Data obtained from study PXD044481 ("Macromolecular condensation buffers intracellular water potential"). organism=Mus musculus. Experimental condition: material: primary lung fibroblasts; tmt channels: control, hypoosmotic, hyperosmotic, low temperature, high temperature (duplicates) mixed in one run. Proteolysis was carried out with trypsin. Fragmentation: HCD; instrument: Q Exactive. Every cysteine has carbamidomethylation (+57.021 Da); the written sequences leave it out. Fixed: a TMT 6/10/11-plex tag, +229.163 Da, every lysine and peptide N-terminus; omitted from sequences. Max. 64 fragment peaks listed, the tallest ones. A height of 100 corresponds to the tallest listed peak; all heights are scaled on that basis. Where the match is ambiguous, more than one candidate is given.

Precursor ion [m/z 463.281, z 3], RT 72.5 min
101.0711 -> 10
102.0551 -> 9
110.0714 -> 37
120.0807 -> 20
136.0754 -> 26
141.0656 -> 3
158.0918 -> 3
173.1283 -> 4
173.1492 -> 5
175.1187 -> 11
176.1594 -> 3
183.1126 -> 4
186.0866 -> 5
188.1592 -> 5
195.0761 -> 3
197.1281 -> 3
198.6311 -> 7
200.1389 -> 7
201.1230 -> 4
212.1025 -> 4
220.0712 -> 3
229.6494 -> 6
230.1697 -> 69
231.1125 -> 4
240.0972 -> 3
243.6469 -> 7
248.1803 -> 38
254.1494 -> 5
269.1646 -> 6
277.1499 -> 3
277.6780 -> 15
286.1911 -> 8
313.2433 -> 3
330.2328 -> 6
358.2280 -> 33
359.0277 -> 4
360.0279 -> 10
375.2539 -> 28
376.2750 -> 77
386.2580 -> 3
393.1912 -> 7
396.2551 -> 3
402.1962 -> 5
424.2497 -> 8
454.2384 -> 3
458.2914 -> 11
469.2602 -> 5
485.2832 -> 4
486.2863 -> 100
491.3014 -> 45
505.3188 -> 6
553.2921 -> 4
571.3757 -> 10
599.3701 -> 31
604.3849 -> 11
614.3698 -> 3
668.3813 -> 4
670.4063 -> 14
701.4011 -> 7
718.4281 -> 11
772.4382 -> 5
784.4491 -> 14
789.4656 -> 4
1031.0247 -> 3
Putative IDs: {"QQIANLDK": "high"}
Elemental formula: C55[13C]8H108N14[15N]2O18 | Calculated monoisotopic mass: 1386.8237 Da | Backbone bonds with an ion: 7 of 7 | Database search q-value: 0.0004 | Protein match: Ubiquitin carboxyl-terminal hydrolase 39 (Usp39, Q3TIX9) | Protein's organism: Mus musculus | Observed mass: 1386.821 Da | Order not fixed by the main ion series: none
Peak identities: 376.2750 -> y1; 491.3014 -> y2; 604.3849 -> y3; 718.4281 -> y4; 789.4656 -> y5; 358.2280 -> b1; 486.2863 -> b2; 599.3701 -> b3; 670.4063 -> b4; 784.4491 -> b5; 701.4011 -> y4-17; 772.4382 -> y5-17; 469.2602 -> b2-17; 330.2328 -> a1; 458.2914 -> a2; 571.3757 -> a3; 158.0918 -> internal AN-28; 186.0866 -> internal AN; 101.0711 -> Q immonium; 230.1697 -> tag ion